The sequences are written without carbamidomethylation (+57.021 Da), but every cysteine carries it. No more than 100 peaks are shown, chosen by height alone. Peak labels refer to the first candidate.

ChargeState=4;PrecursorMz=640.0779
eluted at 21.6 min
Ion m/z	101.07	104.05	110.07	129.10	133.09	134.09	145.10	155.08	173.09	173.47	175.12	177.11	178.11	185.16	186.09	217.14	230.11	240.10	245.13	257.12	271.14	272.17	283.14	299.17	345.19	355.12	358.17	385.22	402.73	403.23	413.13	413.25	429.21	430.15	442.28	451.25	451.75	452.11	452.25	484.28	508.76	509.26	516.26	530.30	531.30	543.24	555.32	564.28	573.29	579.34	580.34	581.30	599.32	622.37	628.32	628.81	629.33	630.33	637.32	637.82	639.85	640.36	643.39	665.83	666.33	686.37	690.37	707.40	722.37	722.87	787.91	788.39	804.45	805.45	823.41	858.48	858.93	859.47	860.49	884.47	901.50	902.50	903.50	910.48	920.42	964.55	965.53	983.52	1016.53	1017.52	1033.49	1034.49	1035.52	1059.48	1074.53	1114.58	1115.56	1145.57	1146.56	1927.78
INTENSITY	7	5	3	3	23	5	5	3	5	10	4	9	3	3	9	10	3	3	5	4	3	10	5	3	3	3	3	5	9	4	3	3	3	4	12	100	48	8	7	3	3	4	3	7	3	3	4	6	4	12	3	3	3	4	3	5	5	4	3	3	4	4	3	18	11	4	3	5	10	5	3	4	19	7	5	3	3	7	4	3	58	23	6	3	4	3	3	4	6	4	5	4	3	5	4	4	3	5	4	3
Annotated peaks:
ion	m/z
y1 +R	175.12
y2 +P	272.17
y4 +GL	442.28
y5 +H	579.34
y6 +Q	707.40
y7 +P	804.45
y7++	402.73
y8 +P	901.50
y8++	451.25
y9 +D	1016.53
y9++	508.76
y10 +E	1145.57
y10++	573.29
y11++ +Q	637.32
y12++ +G	665.83
y13++ +L	722.37
y15++ +AM	823.41
y16++ +A	858.93
b2 +AT	173.09
b4 +QQ	429.21
b6 +GL	599.32
b9 +K(gg)AA	983.52
b10 +M	1114.58
y6-NH3	690.37
y8-NH3	884.47
y10-H2O++	564.28
y11-H2O++	628.32
y11-NH3++	628.81
b2-H2O	155.08
b3-H2O	283.14
b6-H2O	581.30
b9-H2O	965.53
a2	145.10
internal-QG	186.09
internal-ML-CO	217.14
internal-TQ	230.11
internal-ML	245.13
internal-QQ	257.12
internal-QGL	299.17
internal-TQQ	358.17
internal-K(gg)AA	385.22
internal-GLK(gg)	413.25
internal-K(gg)AAM	516.26
imm Q	101.07
imm M	104.05
imm H	110.07
y7++ 13C	403.23
y8++ 13C	451.75
y8++ 13C2	452.25
y5 13C	580.34
y11++ 13C	637.82
y12++ 13C	666.33
y13++ 13C	722.87
y7 13C	805.45
y8 13C	902.50
y8 13C2	903.50
Rank 1: ATQQGLK(gg)AAMLGQEDPPQHGLPR 99%
Mods: a diglycine remnant of ubiquitin on K7
Formula: C108H177N35O35S
Calculated monoisotopic mass: 2556.2867 Da
Explained intensity: 73%
Source protein: Fatty acid synthase (Fasn, P19096)
Protein's organism: Mus musculus
Measured neutral mass: 2556.282 Da

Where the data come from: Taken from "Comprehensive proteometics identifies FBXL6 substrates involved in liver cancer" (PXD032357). Sample species: Mus musculus. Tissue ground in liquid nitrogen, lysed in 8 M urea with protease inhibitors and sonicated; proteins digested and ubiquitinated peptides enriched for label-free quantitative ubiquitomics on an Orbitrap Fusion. Sample conditions: material: liver tissue; health: hepatocellular carcinoma. Proteins were digested with trypsin. Fragmentation: HCD; instrument: Orbitrap Fusion.